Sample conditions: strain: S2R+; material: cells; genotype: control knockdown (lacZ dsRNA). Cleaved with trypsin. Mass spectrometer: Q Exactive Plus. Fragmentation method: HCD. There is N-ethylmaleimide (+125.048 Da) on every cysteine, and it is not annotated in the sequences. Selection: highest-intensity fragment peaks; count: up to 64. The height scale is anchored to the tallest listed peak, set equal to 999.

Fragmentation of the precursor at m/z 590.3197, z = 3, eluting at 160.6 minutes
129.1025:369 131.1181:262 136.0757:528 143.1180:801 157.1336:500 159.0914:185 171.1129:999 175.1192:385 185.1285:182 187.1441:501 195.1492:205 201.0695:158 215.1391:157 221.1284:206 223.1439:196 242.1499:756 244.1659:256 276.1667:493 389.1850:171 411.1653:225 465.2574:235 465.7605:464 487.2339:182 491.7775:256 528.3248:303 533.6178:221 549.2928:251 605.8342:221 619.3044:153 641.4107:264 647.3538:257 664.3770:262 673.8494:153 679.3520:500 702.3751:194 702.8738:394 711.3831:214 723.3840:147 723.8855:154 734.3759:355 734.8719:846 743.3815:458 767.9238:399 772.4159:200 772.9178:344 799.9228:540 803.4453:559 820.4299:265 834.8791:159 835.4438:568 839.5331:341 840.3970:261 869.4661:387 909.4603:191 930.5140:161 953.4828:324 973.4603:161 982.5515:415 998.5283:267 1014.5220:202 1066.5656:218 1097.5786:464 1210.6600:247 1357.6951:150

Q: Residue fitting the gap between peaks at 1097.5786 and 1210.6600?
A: For a gap of 113.0814, the match is leucine or isoleucine (L/I), with residue mass 113.0841.

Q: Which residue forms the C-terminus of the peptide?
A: Lysine (K).

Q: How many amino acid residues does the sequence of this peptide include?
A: The peptide has 14 residues.

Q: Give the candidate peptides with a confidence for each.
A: VALQM(ox)IDLCLQRPK (0.99)

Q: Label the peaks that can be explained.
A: y2 (244.1659) | y4 (528.3248) | y5 (641.4107) | y6 (869.4661) | y7 (982.5515) | y7²⁺ (491.7775) | y8 (1097.5786) | y8²⁺ (549.2928) | y9 (1210.6600) | y9²⁺ (605.8342) | y10 (1357.6951) | y10²⁺ (679.3520) | y11²⁺ (743.3815) | y12²⁺ (799.9228) | y12³⁺ (533.6178) | y13²⁺ (835.4438) | b2 (171.1129) | y1-H2O (129.1025) | y10-CH4SO²⁺ (647.3538) | y11-CH4SO²⁺ (711.3831) | y11-H2O²⁺ (734.3759) | y11-NH3²⁺ (734.8719) | y12-CH4SO²⁺ (767.9238) | y13-CH4SO²⁺ (803.4453) | a2 (143.1180) | int. LQM(ox) (389.1850)